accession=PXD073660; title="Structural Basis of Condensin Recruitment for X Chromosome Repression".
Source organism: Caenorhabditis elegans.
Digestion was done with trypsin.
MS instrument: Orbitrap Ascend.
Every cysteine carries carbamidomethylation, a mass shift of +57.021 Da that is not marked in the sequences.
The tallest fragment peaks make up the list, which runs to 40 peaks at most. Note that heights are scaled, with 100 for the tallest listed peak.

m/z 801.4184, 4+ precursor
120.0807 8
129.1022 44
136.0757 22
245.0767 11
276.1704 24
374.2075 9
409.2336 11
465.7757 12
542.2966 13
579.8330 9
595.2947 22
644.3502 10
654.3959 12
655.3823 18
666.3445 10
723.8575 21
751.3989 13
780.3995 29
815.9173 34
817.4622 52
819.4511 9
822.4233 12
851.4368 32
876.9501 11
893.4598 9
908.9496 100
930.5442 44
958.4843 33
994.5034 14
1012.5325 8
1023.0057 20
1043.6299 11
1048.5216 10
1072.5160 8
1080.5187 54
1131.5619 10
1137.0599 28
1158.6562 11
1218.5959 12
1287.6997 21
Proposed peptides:
1) FKPAPLYILDEVDAALDLSHTANIGMM(+15.99)IK (low, 50%)
2) FKPAPLYILDEVDAALDLSHTANIGM(+15.99)MIK (low, 45%)
The fragments leave the site open.
Source protein: Mitotic chromosome and X-chromosome-associated protein mix-1 (mix-1, Q09591)
Precursor neutral mass: 3201.644 Da
Peak annotations (first sequence):
595.2947 → y5+
822.4233 → y7+
893.4598 → y8+
994.5034 → y9+
1131.5619 → y10+
1218.5959 → y11+
666.3445 → y12++
723.8575 → y13++
780.3995 → y14++
815.9173 → y15++
851.4368 → y16++
908.9496 → y17++
958.4843 → y18++
1023.0057 → y19++
1080.5187 → y20++
1137.0599 → y21++
276.1704 → b2+
654.3959 → b6+
817.4622 → b7+
409.2336 → b7++
930.5442 → b8+
465.7757 → b8++
1043.6299 → b9+
1158.6562 → b10+
579.8330 → b10++
1287.6997 → b11+
644.3502 → b11++
751.3989 → b13++
129.1022 → y1-H2O+
876.9501 → y17-CH4SO++
1048.5216 → y20-CH4SO++
245.0767 → internal DE
374.2075 → internal PLY
542.2966 → internal PAPLY
655.3823 → internal PAPLYI
120.0807 → F immonium
136.0757 → Y immonium